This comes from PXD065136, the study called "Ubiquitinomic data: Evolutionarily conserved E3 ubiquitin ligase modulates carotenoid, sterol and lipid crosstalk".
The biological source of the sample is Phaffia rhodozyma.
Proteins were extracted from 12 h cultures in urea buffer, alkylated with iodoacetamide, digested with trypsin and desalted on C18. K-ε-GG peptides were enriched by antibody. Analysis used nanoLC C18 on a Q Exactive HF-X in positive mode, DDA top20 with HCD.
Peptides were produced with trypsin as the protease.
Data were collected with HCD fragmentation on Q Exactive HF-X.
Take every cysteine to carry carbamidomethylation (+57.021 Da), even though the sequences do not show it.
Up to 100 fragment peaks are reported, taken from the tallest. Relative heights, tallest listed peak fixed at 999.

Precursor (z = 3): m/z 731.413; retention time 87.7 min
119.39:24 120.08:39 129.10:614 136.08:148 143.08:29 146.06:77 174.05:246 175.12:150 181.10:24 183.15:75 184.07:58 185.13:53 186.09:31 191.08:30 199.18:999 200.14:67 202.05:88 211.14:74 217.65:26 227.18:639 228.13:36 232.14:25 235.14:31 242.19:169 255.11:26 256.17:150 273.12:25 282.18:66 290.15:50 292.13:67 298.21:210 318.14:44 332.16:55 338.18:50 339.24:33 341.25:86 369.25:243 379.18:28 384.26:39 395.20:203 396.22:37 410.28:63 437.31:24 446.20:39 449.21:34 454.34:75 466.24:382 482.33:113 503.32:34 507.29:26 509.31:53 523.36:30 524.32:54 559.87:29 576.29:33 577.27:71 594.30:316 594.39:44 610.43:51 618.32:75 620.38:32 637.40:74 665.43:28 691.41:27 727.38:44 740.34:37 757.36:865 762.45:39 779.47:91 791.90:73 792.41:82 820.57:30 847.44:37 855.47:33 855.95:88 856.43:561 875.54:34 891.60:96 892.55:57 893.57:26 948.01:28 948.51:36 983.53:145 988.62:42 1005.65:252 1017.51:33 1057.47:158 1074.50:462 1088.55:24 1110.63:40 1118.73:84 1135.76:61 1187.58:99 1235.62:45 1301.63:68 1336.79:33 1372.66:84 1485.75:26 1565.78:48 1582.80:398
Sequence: LLAALKPIANIW[Dioxidation]VYQAGYR
ID confidence: 0.90
Modified residues: dioxidation on W12
Backbone bonds with an ion: 17 of 18
Source protein: Complex III subunit 7 (A0A0F7SV59)
Position in protein: 22-40
Protein's organism: Phaffia rhodozyma
Precursor neutral mass: 2191.217 Da
Assignments: {"199.18": "a2", "757.36": "y6", "227.18": "b2", "856.43": "y7", "1074.50": "y8", "1582.80": "y13", "466.24": "y4", "594.30": "y5", "1005.65": "b10", "369.25": "b4", "298.21": "b3", "395.20": "y3", "242.19": "int(LK)", "1057.47": "y8-NH3", "175.12": "y1", "256.17": "int(LAA)", "136.08": "imm. Y", "983.53": "y17^2", "482.33": "b5", "1187.58": "y9", "891.60": "b9", "855.95": "y14^2", "341.25": "a4", "1372.66": "y11", "1118.73": "b11", "792.41": "y13^2 isotope", "183.15": "int(PI-CO)", "454.34": "a5", "211.14": "int(PI)", "791.90": "y13^2", "577.27": "y5-NH3", "1301.63": "y10", "200.14": "int(NI-CO)", "292.13": "int(YQ)", "282.18": "int(PIA)", "410.28": "int(ALKP)", "332.16": "int(IW[Dioxidation])", "509.31": "int(PIANI)", "185.13": "int(LA)", "610.43": "b6", "338.18": "y2", "290.15": "int(W[Dioxidation]V-CO)", "1565.78": "y13-NH3", "318.14": "int(W[Dioxidation]V)", "727.38": "int(PIANIW[Dioxidation])", "988.62": "b10-NH3", "446.20": "int(NIW[Dioxidation])", "384.26": "int(AALK)", "847.44": "y14-NH3^2", "396.22": "int(PIAN)", "740.34": "y6-NH3", "228.13": "int(NI)", "948.51": "y16^2 isotope", "503.32": "b10^2", "449.21": "y4-NH3", "1336.79": "b12", "339.24": "int(LKP)", "186.09": "int(AN)", "820.57": "b8", "143.08": "int(AA)", "559.87": "b11^2", "948.01": "y16^2", "379.18": "y6^2", "1485.75": "y12"}